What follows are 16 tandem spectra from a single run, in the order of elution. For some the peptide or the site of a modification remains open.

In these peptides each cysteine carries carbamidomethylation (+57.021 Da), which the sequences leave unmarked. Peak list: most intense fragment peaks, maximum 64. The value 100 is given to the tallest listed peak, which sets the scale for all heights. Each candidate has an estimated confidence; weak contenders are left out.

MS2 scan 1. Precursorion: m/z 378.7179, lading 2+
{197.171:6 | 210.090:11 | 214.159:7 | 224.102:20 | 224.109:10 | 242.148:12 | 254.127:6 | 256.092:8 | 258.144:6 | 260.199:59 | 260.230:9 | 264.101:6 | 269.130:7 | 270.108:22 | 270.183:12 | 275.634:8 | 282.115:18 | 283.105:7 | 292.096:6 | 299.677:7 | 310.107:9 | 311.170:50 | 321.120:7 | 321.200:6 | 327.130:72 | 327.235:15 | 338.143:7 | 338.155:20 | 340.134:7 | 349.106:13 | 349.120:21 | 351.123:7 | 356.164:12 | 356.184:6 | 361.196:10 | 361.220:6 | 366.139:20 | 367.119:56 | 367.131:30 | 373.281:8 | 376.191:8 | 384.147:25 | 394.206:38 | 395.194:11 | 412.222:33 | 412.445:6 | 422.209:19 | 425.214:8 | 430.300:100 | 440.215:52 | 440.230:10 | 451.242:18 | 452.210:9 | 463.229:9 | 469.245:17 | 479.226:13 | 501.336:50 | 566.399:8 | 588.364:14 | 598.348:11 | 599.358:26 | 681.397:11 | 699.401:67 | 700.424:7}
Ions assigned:
260.199,y2
373.281,y3
430.300,y4
501.336,y5
588.364,y6
699.401,y7
256.092,b3
327.130,b4
384.147,b5
681.397,y7-H2O
366.139,b5-H2O
479.226,b6-H2O
242.148,AGL internal
270.108,E(-h2o)SA internal
Peptide call: GE(-h2o)SAGLIK [0.80] / GES(-h2o)AGLIK [0.05]

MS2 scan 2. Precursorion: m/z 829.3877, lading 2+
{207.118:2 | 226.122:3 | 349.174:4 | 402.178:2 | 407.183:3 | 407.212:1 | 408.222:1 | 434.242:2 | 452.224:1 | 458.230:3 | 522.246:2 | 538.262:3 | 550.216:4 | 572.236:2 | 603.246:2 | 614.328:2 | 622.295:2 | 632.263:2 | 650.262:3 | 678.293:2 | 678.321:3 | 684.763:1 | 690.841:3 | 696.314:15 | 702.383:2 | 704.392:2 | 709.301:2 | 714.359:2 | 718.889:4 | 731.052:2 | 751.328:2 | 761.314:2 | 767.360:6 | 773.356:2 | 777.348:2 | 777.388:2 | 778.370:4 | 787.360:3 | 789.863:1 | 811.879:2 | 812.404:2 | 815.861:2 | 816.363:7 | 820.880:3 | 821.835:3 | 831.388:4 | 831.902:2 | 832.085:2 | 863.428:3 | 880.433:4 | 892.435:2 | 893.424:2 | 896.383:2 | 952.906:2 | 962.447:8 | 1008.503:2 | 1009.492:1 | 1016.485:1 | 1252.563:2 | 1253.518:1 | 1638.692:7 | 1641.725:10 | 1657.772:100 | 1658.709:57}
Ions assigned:
349.174,y3
696.314,y6
767.360,y7
880.433,y8
1008.503,y9
1252.563,y11
690.841,y12^2+
962.447,b8
678.321,y6-H2O
863.428,y8-NH3
632.263,b5-H2O
761.314,b6-NH3
820.880,precursor-NH3^2+
1657.772,precursor
Peptide call: NYKDEQIAPSYSSK(fo) [0.45] / NYKDEQIAPSYS(fo)SK [0.20] / NYKDEQIAPSYSS(fo)K [0.20] / anything else [0.15]

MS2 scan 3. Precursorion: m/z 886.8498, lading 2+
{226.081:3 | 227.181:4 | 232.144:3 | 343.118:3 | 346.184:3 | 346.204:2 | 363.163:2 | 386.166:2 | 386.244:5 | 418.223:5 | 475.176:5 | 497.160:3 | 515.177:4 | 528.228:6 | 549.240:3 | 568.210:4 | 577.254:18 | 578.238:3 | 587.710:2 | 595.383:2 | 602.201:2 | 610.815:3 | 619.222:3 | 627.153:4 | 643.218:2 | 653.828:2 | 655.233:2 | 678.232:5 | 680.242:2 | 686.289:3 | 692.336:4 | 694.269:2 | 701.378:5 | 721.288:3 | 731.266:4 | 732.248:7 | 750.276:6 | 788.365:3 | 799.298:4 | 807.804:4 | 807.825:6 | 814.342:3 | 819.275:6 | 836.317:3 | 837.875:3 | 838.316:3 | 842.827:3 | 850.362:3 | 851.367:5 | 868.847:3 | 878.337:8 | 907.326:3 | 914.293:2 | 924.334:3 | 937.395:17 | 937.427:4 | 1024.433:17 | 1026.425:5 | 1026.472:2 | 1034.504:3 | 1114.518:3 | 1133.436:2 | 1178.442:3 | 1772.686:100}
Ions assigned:
232.144,y2
346.184,y3
577.254,y5
850.362,y7
937.395,y8
1024.433,y9
807.825,y14^2+
343.118,b4
836.317,b8
799.298,y14-NH3^2+
842.827,y15-NH3^2+
568.210,b6-H2O
731.266,b7-H2O
732.248,b7-NH3
819.275,b8-NH3
1178.442,b11-H2O
878.337,precursor-NH3^2+
Peptide call: ASSD(-h2o)DQYSSCLCANGR [0.15] / ASSDD(-h2o)QYSSCLCANGR [0.10] / ASS(-h2o)DDQYSSCLCANGR [0.05] / anything else [0.70]

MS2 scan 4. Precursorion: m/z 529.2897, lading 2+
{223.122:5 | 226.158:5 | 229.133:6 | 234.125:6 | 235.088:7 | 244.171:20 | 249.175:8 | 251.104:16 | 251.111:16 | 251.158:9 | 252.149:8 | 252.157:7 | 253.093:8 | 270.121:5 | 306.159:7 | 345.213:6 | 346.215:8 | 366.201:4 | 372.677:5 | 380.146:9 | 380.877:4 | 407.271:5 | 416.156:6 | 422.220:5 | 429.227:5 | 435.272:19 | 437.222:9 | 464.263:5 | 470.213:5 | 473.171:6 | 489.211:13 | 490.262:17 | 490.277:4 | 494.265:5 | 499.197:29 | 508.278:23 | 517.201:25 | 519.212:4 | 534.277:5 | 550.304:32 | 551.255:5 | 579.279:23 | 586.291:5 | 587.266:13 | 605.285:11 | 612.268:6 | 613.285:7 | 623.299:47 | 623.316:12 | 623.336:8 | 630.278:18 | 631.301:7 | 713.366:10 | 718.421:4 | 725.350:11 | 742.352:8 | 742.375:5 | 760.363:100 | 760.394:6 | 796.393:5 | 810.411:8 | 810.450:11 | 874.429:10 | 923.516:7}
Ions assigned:
345.213,y3
508.278,y4
623.299,y5
760.363,y6
437.222,y7^2+
435.272,b4
550.304,b5
713.366,b6
490.262,y4-H2O
605.285,y5-H2O
742.352,y6-H2O
796.393,b7-H2O
380.146,N(deam)YT internal
416.156,HN(deam)Y internal
517.201,HN(deam)YT internal
Peptide call: AIIHN(deam)YTPK [0.99]
Monoisotopic mass: 1056.5604 Da
Bond coverage: 5 of 8

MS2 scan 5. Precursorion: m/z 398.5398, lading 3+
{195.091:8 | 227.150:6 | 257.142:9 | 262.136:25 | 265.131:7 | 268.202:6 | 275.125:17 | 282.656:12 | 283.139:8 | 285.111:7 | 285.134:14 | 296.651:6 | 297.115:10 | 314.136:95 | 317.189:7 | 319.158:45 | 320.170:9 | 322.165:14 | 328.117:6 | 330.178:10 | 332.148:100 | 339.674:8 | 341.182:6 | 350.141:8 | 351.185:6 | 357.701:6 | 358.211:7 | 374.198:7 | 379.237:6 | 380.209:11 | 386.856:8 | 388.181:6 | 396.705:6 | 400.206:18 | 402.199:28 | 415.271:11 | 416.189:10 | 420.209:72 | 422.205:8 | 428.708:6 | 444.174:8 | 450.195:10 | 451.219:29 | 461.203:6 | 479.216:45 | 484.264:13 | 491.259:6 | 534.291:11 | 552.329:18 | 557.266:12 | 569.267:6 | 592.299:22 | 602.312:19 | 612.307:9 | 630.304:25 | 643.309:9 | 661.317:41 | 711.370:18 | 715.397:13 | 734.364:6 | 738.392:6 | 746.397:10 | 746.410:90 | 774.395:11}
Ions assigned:
262.136,y2
319.158,y3
420.209,y4
602.312,y6
715.397,y7
195.091,b2
332.148,b3
479.216,b4
592.299,b5
296.651,b5^2+
661.317,b6
774.395,b7
402.199,y4-H2O
491.259,y9-H2O^2+
314.136,b3-H2O
461.203,b4-H2O
643.309,b6-H2O
322.165,b6-H2O^2+
451.219,a4
746.410,a7
275.125,HH internal
285.134,HF internal
330.178,FLS(-h2o) internal
341.182,S(-h2o)ITG internal
Peptide call: GHHFLS(-h2o)ITGDK [0.90]
Monoisotopic mass: 1192.5989 Da
Bond coverage: 8 of 10

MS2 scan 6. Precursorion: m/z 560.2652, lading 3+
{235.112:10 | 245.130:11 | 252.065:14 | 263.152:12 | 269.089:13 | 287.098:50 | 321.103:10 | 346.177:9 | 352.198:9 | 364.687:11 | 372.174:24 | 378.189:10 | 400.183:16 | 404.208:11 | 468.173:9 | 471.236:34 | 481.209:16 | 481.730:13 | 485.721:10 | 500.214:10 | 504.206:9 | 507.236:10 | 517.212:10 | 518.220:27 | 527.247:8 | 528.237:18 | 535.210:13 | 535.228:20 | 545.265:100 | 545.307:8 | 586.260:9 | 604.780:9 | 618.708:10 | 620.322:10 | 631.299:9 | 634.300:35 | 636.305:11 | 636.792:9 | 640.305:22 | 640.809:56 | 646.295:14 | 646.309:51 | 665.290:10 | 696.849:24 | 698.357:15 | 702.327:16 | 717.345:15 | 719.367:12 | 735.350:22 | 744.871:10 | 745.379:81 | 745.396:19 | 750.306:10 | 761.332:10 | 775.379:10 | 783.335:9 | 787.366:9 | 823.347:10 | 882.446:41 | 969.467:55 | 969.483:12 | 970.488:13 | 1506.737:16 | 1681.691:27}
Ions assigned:
719.367,y7
969.467,y9
640.305,y11^2+
696.849,y12^2+
1506.737,y13
287.098,b3
400.183,b4
823.347,b7
631.299,y6-NH3
744.871,y13-H2O^2+
269.089,b3-H2O
507.236,b9-H2O^2+
Peptide call: DGNLYFP(ox)HATVADSR [0.25] / DGNLYFPH(ox)ATVADSR [0.15] / anything else [0.60]

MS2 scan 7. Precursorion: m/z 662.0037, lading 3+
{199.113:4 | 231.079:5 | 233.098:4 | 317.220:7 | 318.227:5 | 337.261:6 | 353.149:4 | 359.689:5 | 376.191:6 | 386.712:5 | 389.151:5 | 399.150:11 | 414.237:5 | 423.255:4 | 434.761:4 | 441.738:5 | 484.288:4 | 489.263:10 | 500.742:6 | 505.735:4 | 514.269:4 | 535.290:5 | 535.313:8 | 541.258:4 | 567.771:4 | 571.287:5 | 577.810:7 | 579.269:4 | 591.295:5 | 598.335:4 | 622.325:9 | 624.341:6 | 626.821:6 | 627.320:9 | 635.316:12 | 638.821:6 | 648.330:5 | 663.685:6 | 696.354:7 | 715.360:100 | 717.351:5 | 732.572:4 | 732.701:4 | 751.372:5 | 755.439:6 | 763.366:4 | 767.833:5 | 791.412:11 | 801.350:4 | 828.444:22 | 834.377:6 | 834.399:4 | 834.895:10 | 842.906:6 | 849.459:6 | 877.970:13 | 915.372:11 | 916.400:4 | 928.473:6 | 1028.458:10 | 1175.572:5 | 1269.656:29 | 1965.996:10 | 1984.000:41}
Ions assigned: -
Peptide call: not identified

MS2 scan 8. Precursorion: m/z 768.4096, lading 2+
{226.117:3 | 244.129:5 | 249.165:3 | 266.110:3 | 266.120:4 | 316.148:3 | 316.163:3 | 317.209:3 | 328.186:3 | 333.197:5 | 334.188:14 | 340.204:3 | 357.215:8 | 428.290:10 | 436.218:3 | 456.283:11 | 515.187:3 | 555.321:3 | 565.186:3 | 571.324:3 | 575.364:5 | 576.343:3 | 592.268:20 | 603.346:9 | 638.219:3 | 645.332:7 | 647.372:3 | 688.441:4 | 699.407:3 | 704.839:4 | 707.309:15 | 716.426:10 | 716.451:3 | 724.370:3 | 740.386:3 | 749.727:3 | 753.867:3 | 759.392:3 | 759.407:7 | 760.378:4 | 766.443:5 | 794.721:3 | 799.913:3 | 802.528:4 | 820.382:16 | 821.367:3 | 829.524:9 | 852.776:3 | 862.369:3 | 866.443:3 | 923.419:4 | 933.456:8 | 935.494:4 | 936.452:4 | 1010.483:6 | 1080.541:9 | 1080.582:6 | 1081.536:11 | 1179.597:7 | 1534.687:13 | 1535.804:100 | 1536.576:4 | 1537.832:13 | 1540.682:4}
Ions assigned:
592.268,y6
707.309,y7
820.382,y8
933.456,y9
1080.541,y10
1179.597,y11
357.215,b3
456.283,b4
603.346,b5
716.426,b6
829.524,b7
316.163,y3-NH3
699.407,b6-NH3
428.290,a4
688.441,a6
759.407,precursor-H2O^2+
1535.804,precursor
328.186,D(me)VV internal
1081.536,y10 M+1
Peptide call: KD(me)VVFLLDGSDGTR [0.30] / K(me)DVVFLLDGSDGTR [0.05] / anything else [0.65]

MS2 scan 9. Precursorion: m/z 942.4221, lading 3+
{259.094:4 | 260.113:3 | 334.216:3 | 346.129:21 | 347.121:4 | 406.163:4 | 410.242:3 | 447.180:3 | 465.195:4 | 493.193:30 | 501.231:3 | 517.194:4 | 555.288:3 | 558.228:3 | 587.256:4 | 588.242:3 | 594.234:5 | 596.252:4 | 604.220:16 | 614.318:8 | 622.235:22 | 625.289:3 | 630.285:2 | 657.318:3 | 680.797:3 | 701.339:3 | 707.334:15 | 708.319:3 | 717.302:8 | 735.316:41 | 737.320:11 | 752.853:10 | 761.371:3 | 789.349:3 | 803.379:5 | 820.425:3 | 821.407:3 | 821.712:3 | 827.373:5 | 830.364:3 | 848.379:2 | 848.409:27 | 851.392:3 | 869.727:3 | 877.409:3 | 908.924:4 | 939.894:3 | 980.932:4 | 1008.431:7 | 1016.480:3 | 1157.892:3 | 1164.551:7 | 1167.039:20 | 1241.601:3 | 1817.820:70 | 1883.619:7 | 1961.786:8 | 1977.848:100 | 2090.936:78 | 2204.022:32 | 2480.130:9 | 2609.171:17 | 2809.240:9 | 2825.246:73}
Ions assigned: -
Peptide call: unknown

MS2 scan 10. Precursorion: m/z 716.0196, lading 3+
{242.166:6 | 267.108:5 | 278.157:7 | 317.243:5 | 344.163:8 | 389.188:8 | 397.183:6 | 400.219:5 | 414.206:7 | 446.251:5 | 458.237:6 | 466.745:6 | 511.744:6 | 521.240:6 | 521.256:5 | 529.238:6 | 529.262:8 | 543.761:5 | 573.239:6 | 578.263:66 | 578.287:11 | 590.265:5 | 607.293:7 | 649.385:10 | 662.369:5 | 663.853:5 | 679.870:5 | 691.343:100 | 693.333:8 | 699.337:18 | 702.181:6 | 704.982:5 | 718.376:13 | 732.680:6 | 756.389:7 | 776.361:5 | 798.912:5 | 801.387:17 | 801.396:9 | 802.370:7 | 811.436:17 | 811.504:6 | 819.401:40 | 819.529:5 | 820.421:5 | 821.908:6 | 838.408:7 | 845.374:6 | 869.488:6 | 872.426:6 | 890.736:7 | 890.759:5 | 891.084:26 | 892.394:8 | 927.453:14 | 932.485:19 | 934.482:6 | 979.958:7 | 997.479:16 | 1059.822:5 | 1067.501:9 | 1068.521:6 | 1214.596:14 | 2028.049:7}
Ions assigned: -
Peptide call: no confident match

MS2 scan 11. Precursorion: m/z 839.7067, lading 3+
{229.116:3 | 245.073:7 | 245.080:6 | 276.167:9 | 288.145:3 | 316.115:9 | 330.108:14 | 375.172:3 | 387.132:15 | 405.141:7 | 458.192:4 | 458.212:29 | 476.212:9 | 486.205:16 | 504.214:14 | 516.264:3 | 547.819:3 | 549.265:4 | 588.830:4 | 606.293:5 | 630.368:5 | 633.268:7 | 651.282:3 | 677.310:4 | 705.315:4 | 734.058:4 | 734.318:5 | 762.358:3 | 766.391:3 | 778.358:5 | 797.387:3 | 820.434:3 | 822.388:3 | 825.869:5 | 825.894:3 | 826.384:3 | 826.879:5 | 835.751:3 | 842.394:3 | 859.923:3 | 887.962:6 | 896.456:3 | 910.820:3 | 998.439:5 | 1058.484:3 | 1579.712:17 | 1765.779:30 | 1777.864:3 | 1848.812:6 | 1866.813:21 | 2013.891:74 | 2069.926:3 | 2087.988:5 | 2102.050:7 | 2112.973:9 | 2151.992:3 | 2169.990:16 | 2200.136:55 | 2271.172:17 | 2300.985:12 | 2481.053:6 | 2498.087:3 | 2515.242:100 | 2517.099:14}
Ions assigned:
549.265,y5
606.293,y6
677.310,y7
778.358,y8
458.212,y9^2+
705.315,y13^2+
1579.712,y15
825.869,y16^2+
1765.779,y17
Peptide call: DSMGVFIDAGLMFESHTAGGTESR with an M+2 precursor [0.85] / anything else [0.15]
Monoisotopic mass: 2514.1155 Da
Bond coverage: 9 of 23

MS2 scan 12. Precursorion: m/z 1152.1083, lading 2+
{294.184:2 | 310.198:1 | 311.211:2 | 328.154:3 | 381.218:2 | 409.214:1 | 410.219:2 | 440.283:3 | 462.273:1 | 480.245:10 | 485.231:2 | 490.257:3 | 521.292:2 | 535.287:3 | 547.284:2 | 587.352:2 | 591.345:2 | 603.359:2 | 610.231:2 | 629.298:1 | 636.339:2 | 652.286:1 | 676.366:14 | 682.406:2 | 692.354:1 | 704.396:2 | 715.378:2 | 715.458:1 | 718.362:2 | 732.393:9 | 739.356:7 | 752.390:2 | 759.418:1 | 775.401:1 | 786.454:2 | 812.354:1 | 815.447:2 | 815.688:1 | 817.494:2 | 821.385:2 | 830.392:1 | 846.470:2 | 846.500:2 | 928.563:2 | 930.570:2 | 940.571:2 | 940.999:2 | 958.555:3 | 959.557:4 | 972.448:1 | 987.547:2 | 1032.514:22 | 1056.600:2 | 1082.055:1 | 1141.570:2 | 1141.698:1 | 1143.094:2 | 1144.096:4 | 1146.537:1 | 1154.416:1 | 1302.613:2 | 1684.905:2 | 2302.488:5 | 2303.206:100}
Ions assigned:
294.184,y2
409.214,y3
480.245,y4
676.366,y6
1032.514,y9
1684.905,y15
490.257,b4
732.393,b6
958.555,b8
715.378,b6-NH3
462.273,a4
704.396,a6
930.570,a8
1143.094,precursor-H2O^2+
2303.206,precursor
Peptide call: (fo)-LGKYELLINAQPMQPVADFK [0.25] / LGK(fo)YELLINAQPMQPVADFK [0.10] / anything else [0.65]

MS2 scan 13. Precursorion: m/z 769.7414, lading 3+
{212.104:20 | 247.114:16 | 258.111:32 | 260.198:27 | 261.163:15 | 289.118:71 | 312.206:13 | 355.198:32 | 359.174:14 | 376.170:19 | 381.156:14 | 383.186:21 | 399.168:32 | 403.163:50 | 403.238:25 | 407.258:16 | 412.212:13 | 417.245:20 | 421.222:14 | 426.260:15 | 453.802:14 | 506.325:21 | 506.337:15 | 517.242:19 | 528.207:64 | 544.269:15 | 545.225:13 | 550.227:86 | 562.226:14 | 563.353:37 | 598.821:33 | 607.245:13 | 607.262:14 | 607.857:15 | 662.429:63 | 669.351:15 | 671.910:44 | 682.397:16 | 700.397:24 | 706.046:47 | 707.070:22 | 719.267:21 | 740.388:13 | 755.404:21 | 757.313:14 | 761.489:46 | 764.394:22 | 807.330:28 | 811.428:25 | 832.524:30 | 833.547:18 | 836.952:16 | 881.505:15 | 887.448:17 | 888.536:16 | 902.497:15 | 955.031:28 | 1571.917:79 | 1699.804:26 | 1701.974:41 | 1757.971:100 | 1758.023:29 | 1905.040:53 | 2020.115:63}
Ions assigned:
260.198,y2
407.258,y3
506.337,y4
563.353,y5
662.429,y6
761.489,y7
832.524,y8
607.857,y12^2+
671.910,y13^2+
1571.917,y16
1757.971,y18
1905.040,y19
706.046,y21^3+
289.118,b2
403.163,b3
550.227,b4
607.245,b5
807.330,b7
719.267,b6-NH3
212.104,PN internal
417.245,GVFL internal
Peptide call: (fo)-YPNFGEAASKPDGLAVVGVFLK [0.85] / anything else [0.15]
Monoisotopic mass: 2306.1947 Da
Bond coverage: 16 of 21

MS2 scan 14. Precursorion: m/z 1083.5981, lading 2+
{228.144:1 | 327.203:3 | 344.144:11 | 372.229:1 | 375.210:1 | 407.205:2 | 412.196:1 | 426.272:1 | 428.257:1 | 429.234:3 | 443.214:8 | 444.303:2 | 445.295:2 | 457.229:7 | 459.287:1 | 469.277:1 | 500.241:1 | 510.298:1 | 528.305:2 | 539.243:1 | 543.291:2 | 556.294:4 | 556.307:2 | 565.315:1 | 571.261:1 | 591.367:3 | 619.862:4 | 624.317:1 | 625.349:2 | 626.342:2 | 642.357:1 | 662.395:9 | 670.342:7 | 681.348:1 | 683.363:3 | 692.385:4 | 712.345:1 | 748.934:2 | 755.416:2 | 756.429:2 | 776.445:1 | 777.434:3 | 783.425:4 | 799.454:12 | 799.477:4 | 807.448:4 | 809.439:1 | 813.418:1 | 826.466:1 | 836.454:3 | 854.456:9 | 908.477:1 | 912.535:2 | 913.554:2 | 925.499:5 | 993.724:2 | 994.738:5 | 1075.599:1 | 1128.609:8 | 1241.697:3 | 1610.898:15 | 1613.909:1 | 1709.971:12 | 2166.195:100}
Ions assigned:
591.367,y4
662.395,y5
799.454,y6
912.535,y7
1128.609,y9
1241.697,y10
692.385,y12^2+
748.934,y13^2+
777.434,y14^2+
1610.898,y15
1709.971,y16
344.144,b3
457.229,b4
556.294,b5
670.342,b7
783.425,b8
854.456,b9
925.499,b10
836.454,b9-H2O
429.234,a4
528.305,a5
826.466,a9
2166.195,precursor
327.203,LVGG internal
443.214,DDLV internal
Peptide call: IDDLVGGLAALSELHAFK(fo)LR [0.85] / anything else [0.15]
Monoisotopic mass: 2165.1845 Da
Bond coverage: 13 of 19

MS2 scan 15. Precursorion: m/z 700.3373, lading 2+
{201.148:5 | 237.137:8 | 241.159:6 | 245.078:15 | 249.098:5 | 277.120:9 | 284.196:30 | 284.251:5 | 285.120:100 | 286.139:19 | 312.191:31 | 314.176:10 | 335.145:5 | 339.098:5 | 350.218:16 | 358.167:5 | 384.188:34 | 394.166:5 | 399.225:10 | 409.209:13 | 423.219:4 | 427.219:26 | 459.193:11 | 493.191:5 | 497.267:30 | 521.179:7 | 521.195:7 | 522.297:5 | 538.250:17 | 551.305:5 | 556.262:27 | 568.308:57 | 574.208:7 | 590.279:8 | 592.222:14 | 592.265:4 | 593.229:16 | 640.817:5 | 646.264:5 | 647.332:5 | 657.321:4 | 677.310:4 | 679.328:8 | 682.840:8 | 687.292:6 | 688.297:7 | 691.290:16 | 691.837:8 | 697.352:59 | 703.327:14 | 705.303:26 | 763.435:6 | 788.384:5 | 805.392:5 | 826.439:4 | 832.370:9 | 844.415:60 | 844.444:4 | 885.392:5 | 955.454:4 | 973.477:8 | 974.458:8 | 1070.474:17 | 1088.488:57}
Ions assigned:
285.120,y2
384.188,y3
497.267,y4
568.308,y5
697.352,y6
844.415,y7
973.477,y8
1088.488,y9
312.191,b3
427.219,b4
556.262,b5
703.327,b6
832.370,b7
955.454,y8-H2O
1070.474,y9-H2O
409.209,b4-H2O
538.250,b5-H2O
885.392,b8-H2O
284.196,a3
399.225,a4
691.837,precursor-NH3^2+
237.137,VH internal
245.078,DE internal
277.120,EF internal
286.139,GID internal
350.218,LVH internal
Peptide call: (fo)-IGIDEFEALVHE [0.85] / anything else [0.15]
Monoisotopic mass: 1398.6667 Da
Bond coverage: 8 of 11

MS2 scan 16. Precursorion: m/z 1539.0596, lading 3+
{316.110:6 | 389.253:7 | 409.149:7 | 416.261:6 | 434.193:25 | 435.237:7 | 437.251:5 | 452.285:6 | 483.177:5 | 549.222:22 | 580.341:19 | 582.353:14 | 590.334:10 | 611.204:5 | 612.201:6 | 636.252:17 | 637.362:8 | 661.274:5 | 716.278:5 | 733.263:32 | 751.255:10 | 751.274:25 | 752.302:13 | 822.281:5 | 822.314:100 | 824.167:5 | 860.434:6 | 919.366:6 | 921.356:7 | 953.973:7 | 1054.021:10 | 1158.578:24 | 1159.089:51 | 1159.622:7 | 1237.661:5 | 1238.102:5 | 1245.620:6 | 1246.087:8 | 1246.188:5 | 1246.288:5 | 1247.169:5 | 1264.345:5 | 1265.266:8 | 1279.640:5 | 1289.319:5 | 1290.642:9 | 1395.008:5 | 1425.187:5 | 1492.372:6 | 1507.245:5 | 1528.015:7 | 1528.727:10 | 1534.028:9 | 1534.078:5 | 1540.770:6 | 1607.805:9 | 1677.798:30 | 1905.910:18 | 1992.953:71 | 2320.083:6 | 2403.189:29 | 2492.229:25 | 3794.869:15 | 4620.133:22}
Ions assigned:
389.253,y3
590.334,y5
1279.640,y11
1677.798,y14
1905.910,y16
1992.953,y17
1158.578,y20^2+
2403.189,y21
1245.620,y22^2+
434.193,b3
549.222,b4
636.252,b5
751.274,b6
822.314,b7
919.366,b8
733.263,b6-H2O
2492.229,b22-H2O
452.285,PLQL internal
1159.089,y20^2+ M+1
Peptide call: (fo)-IYEDSDAPLQLKGFYEEVSSPLLSEVNFHYPDNTVNSLTR [0.40] / anything else [0.60]

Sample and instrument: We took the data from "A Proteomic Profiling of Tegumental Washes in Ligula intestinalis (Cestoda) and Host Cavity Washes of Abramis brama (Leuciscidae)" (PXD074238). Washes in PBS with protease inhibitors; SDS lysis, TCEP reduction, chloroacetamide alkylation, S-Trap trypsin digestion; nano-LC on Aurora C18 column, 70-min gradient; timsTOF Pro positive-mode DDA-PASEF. Conditions of this sample: extract: PBS wash with protease inhibitors. The protease here was trypsin. Data were collected on timsTOF Pro.